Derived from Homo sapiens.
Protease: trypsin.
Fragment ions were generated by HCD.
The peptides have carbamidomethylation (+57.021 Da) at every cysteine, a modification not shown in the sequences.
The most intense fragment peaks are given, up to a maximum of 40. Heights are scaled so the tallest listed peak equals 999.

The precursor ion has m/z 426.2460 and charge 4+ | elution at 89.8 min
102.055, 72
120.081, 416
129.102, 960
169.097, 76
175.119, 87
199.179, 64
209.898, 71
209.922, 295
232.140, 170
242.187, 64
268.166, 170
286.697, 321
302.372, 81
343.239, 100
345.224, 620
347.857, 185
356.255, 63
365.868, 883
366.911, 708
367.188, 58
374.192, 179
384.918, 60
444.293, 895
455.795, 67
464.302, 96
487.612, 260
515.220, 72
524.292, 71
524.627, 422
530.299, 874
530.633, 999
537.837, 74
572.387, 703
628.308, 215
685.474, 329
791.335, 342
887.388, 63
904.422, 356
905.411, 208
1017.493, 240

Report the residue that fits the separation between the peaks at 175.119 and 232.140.
With a residue mass of 57.021, glycine (G) matches the gap of 57.021.

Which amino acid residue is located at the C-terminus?
Arginine [R].

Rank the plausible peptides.
#1 LQRDDFEILKVIGR | near certain

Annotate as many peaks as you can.
175.119 y1 +R, 232.140 y2 +G, 345.224 y3 +I, 444.293 y4 +V, 572.387 y5 +K, 286.697 y5++, 685.474 y6 +L, 343.239 y6++, 464.302 y8++ +EI, 537.837 y9++ +F, 487.612 y12+++ +RDD, 530.299 y13+++ +Q, 628.308 b5, 904.422 b7 +FE, 1017.493 b8 +I, 887.388 b7-NH3, 242.187 internal LK, 515.220 internal QRDD, 102.055 immonium E, 120.081 immonium F, 530.633 y13+++ iso1

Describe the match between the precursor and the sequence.
Using the theoretical m/z of 426.2466, one obtains an error of -1.4 ppm.

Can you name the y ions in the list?
y1, y2, y3, y4, y5, y6, y8, y9, y12 and y13.

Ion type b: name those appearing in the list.
b5, b7 and b8.